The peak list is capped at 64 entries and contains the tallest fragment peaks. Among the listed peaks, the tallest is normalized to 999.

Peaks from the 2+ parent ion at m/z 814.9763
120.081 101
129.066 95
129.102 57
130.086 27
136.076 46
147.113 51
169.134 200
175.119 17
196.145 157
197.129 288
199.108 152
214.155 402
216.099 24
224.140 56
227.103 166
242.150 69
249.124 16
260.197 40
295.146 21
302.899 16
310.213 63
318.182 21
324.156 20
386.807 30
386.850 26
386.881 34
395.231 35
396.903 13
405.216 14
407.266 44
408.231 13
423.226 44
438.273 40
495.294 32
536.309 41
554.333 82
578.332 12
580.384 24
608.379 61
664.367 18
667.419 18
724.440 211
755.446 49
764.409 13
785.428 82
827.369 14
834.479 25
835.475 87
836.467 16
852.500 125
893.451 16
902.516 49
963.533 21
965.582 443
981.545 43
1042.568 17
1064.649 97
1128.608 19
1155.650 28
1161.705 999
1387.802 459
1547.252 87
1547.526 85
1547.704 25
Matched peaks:
1161.705  y10
1387.802  y12
965.582  y8
214.155  a2
197.129  int PV
724.440  y6
169.134  int PV-CO
227.103  int PE
199.108  int PE-CO
852.500  y7
120.081  imm F
1064.649  y9
835.475  y7-NH3
554.333  y4
242.150  b2
310.213  int PVL
608.379  int PVLQGL
129.102  y1-H2O
224.140  b2-H2O
147.113  y1
407.266  y3
423.226  int PEPV
536.309  int PEPVL
438.273  int PVLQ
260.197  y2
495.294  int PVLQG
130.086  y1-NH3
318.182  int GLF
295.146  int FF
324.156  int PEP
664.367  b6
667.419  y5
408.231  int LFF
Likeliest peptide: QIPEPVLQGLFFLK 99%
Modified residues: none | Formula: C80H125N17O19 | Precursor mass error: +2.6 ppm | Explained intensity: 80% | Bond coverage: 11 of 13 | Protein match: Uncharacterized protein (FUT82_12870, A0A0B7GZW9) | Measured neutral mass: 1627.938 Da | Stretches of unproven order: Q1-I2, P3-E4

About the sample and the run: Conditions of this sample: organism: Treponema phagedenis; material: cell pellet. Enzymatic digestion was performed using trypsin. Instrument used: Q Exactive.